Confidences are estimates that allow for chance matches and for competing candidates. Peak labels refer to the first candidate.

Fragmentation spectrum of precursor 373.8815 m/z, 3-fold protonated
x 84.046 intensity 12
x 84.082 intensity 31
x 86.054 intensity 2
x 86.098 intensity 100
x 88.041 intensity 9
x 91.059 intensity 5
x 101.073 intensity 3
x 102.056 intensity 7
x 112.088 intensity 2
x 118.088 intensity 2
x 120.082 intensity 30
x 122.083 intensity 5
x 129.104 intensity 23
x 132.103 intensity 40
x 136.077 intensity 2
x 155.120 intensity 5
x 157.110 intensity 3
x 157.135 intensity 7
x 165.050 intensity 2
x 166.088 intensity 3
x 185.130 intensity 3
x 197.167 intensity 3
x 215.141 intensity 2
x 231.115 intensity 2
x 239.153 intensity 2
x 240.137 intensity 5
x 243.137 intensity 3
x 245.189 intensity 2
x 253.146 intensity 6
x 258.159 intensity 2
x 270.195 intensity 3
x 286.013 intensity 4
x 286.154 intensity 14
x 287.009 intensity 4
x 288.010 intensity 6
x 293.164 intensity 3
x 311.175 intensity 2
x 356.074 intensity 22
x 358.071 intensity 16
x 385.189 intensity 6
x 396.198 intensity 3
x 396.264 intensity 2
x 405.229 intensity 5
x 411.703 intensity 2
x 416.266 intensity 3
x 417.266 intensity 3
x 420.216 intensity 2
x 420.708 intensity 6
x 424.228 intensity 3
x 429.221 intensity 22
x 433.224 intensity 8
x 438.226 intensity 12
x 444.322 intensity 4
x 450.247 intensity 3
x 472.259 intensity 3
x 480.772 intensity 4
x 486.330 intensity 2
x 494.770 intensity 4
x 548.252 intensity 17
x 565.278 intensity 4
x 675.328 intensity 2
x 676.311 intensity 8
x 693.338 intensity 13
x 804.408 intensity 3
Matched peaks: 84.046 = imm(E-H2O) | 84.082 = imm(K-NH3) | 86.098 = imm(L/I) | 88.041 = imm(D) | 101.073 = imm(Q) | 102.056 = imm(E) | 112.088 = imm(R-NH3) | 120.082 = imm(F) | 132.103 = y1 | 157.135 = internal AL-CO | 185.130 = internal AL | 245.189 = y2 | 258.159 = a2 | 286.154 = b2 | 405.229 = a3 | 429.221 = b7-H2O++ | 433.224 = b3 | 438.226 = b7++ | 444.322 = y4 | 494.770 = b8++ | 548.252 = b4 | 676.311 = b5 | 804.408 = b6
Match: REFDQKALL
Match confidence: very high
Alternative assignments: none found
Mods: none; Molecular formula: C50H82N14O15; Calculated mass: 1118.6084 Da; Precursor mass error: +12.7 ppm; Matched intensity: 64%; Backbone bonds with an ion: 7 of 8; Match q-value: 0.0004; From protein: Guanine nucleotide-binding protein subunit alpha-12 (GNA12, Q03113); Residues: 83-91; Protein's organism: Homo sapiens; Order not fixed by the main ion series: R1-E2

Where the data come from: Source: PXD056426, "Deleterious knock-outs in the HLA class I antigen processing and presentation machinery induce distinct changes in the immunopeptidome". The sample is from Homo sapiens. Conditions of this sample: strain: HAP1; material: cultured cells; extract: HLA class I immunopeptides (W6/32 immunoprecipitation). The peptides were not produced by a protease digestion step. Mass spectrometer Q Exactive HF, fragmentation HCD.